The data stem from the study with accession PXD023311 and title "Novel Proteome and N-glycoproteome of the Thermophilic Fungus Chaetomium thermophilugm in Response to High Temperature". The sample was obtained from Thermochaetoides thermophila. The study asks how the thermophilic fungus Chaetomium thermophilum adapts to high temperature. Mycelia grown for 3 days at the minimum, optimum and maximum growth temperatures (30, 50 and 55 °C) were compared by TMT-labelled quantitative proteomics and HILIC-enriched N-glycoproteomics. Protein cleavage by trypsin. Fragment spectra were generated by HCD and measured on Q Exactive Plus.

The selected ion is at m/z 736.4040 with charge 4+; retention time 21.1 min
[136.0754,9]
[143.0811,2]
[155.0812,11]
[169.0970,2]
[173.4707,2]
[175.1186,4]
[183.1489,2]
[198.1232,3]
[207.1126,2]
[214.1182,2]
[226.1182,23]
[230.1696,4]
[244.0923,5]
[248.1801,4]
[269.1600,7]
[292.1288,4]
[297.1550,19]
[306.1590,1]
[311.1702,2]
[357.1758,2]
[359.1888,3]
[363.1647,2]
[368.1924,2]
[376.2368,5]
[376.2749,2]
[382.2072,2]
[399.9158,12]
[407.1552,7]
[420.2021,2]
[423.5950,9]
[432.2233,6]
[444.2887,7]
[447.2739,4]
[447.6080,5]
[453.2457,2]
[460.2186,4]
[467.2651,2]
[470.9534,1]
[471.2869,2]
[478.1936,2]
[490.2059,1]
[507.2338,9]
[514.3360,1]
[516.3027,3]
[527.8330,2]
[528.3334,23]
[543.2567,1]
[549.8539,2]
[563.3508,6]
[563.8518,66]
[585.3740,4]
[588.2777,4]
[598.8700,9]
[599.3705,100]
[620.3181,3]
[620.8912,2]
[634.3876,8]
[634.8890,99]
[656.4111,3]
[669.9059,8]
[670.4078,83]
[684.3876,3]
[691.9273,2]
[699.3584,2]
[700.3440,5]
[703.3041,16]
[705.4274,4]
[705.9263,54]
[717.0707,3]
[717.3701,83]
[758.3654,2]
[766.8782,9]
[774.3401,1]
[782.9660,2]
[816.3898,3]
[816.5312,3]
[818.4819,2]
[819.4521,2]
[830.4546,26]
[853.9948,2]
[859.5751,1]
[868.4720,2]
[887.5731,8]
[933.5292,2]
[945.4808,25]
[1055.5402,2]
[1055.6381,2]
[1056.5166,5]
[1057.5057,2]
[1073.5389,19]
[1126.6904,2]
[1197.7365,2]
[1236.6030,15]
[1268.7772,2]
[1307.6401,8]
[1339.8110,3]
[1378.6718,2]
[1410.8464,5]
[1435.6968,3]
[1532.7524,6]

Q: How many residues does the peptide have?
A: Peptide length = 26 residues.

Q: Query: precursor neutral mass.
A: 2941.587 Da, from (m/z − 1.00728) × 4.

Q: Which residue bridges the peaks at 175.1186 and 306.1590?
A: The spacing of 131.0404 matches methionine (M), whose residue mass is 131.0405.

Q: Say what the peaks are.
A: 136.08 = Y immonium, 143.08 = int AA, 155.08 = int PG, 169.10 = int AP, 175.12 = y1, 214.12 = int AAA, 226.12 = int APG, 230.17 = intact tag, 244.09 = int QD, 292.13 = int YQ, 297.16 = int AAPG, 306.16 = y2, 311.17 = int APAA, 357.18 = int QDI, 359.19 = y6(2+), 363.16 = int AYQ, 382.21 = int PAAAA, 407.16 = int YQD, 420.20 = y3, 444.29 = b5(2+), 453.25 = int PAAAAA, 460.22 = int PGAAY, 478.19 = int AYQD, 490.21 = y4-NH3, 507.23 = y4, 528.33 = b7(2+), 543.26 = int PISNM, 563.85 = b8(2+), 588.28 = int PGAAYQ, 599.37 = b9(2+), 620.32 = y5, 634.89 = b10(2+), 670.41 = b11(2+), 699.36 = y6-H2O, 700.34 = y6-NH3, 705.93 = b12(2+), 717.37 = y6, 758.37 = y14-NH3(2+), 766.88 = y14(2+), 782.97 = b14(2+), 816.53 = b4, 818.48 = b15(2+), 830.45 = y7, 853.99 = b16(2+), 859.58 = a5, 887.57 = b5, 945.48 = y8, 1056.52 = y9-NH3, 1073.54 = y9, 1126.69 = b8, 1197.74 = b9, 1236.60 = y10, 1268.78 = b10, 1307.64 = y11, 1339.81 = b11, 1378.67 = y12, 1410.85 = b12, 1435.70 = y13, 1532.75 = y14

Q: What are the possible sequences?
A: [+229.1629]-K[+229.1629]AASAPAAAAAAPGAAYQDIPISNMR
Assignment confidence: confident, 99%

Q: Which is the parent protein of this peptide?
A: Dihydrolipoyllysine-residue acetyltransferase component of pyruvate dehydrogenase complex, mitochondrial (CTHT_0032020, G0S4X6, Chaetomium thermophilum), residues 212 to 237.